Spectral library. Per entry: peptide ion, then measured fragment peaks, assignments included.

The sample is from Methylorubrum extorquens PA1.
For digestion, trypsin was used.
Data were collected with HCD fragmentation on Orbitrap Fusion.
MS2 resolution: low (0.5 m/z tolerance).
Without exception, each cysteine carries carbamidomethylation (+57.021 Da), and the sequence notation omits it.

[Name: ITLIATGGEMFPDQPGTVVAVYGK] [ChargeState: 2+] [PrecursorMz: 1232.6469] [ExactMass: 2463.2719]
# m/e	Intensity	ion
197.23	186	b2-H2O+
204.10	407	y2+
238.18	164
310.14	323	b3-H2O+
328.14	329	b3+
355.11	227
367.09	862	y3+
381.23	186
399.19	536
450.44	245
457.21	197
458.38	213
459.44	198
482.41	293
501.66	147
524.40	286
525.36	169
537.42	552	y5+
589.31	197
595.39	215	b6-H2O+
596.51	190
605.38	175
607.28	146
615.16	184
624.41	152
636.38	381	y6+
670.56	269	b7+
698.44	170
709.47	215	b8-H2O+
727.62	172	b8+
735.52	218	y7+
743.45	191
758.38	153
766.42	203
786.43	184
796.10	150
813.07	189
830.69	210
831.95	282
856.64	182	b9+
857.54	191
914.89	255
929.93	148
954.83	180
969.70	258	b10-H2O+
977.29	212	y19++
980.04	209
984.50	263
987.39	223	b10+
990.66	415	y10+
1007.19	170
1054.59	262
1078.13	193
1096.16	174
1144.31	229
1155.19	284
1196.04	227
1216.87	147
1330.76	999	y13+
1331.76	172	y13+ M+1
1376.88	198
1377.76	459
1589.91	331
1590.92	152
Probability correct: 98%

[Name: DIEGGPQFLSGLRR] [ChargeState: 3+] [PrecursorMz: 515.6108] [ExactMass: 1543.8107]
# m/e	Intensity	ion
120.24	56	immonium F
129.12	48
143.08	36
156.14	34
157.09	25
173.08	23
175.02	82	y1+
183.20	31
197.22	23
201.10	658	a2+
202.07	49
226.08	41
229.07	109	b2+
242.12	26
286.14	24
323.14	24
327.09	28
328.07	28
330.25	30
339.94	23
351.20	33
358.44	46	b3+
424.76	40
435.54	25
453.25	38
465.19	26
473.33	91
474.18	33
480.55	49
484.32	45
488.73	61
489.91	39
499.28	33
509.70	32
527.39	24
537.38	78
549.72	25
553.34	48
565.83	79
569.51	68	b6+
570.39	34	b6+ M+1
571.48	34
578.98	30
580.34	26
585.98	34
588.54	45	y5+
594.55	597	y11++
595.29	28
597.42	60
598.49	82
605.55	29
620.30	27
632.73	24
650.01	384	y12-H2O++
658.94	999	y12++
659.92	110
667.19	24
667.87	29
674.38	47
683.79	25
686.72	23
701.46	27
752.43	36
848.54	26
Probability correct: 99%

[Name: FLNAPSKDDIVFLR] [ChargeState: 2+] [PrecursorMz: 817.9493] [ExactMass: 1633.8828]
# m/e	Intensity	ion
120.21	289
159.05	164
173.25	77
175.15	168	y1+
201.04	145
228.27	81
233.33	355	a2+
258.00	77
260.18	76
261.19	295	b2+
288.10	173	y2+
299.08	93
327.23	164
333.09	102
343.19	112
363.21	174
375.13	585	b3+
398.66	136
418.32	89	a4+ or y3-NH3+
435.64	128
446.31	91	b4+
504.47	133
533.15	100
550.09	76
595.50	999	y10++
603.46	107
612.49	138
630.91	159	y11++
634.92	140
663.92	97
669.44	83
687.70	110
688.42	87
689.37	95
719.68	124
744.81	192
762.89	81
768.82	118
774.59	98
777.89	172
779.45	77
782.25	81
799.74	209
800.81	136
801.45	105
809.47	94
814.64	103
877.79	87
963.75	106
974.84	86
1048.78	102
1092.58	119	y9+
1093.67	89	y9+ M+1
1104.24	79
1107.64	86
1141.20	84
1171.80	75	y10-H2O+
1189.70	835	y10+
1190.75	249	y10+ M+1
1234.56	84
1261.78	123
1374.77	170	y12+
1375.87	131	y12+ M+1
1553.70	78
Probability correct: 99%